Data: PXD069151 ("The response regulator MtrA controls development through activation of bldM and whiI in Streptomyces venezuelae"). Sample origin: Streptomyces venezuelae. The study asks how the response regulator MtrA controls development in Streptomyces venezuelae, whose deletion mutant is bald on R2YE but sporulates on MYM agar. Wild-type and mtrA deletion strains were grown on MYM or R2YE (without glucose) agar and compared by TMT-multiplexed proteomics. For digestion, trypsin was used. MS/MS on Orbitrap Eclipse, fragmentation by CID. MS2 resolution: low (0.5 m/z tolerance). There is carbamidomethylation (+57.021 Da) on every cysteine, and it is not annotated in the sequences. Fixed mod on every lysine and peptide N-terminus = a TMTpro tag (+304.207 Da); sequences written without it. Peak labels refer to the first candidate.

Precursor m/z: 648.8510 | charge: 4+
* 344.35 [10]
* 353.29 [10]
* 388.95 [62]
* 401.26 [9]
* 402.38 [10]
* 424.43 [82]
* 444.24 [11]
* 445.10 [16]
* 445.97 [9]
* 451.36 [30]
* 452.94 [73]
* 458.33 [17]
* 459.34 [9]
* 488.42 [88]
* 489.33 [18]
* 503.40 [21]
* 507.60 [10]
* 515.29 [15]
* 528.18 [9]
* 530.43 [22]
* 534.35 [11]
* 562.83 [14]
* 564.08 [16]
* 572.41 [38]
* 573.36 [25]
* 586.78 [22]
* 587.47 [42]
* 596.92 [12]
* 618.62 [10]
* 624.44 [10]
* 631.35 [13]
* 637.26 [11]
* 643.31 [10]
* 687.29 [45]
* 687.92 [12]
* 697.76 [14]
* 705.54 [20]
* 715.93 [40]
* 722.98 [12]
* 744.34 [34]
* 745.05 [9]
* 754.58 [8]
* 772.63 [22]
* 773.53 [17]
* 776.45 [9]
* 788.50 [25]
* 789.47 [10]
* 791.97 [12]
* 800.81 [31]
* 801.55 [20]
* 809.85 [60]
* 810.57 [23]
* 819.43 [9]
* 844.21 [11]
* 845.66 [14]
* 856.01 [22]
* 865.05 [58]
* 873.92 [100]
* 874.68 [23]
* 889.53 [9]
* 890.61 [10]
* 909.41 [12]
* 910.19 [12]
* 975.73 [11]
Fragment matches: 503.40 y5; 788.50 y8 +DGL; 889.53 y9 +T; 618.62 y13^2; 809.85 y17^2; 873.92 y19^2 +GA; 705.54 b4; 776.45 b5 +A; 975.73 b8 +AGA; 722.98 b13^2; 789.47 y8 M+1
First choice: ALSEAAGAPVSVSGTTTDGLGLTGR
Certainty: 90%
Other candidates: none close
Calculated monoisotopic mass: 2591.3727 Da; Explained intensity: 19%; Bond coverage: 9 of 24; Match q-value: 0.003; Source protein: 2-C-methyl-D-erythritol 2,4-cyclodiphosphate synthase (ispF, A0A5P2ASI4); Residues: 128-152; Observed mass: 2591.375 Da; Residues whose order the peaks leave open: A1-E4, G7-A8, P9-V12, G14-T16, D18-L20, G21-R25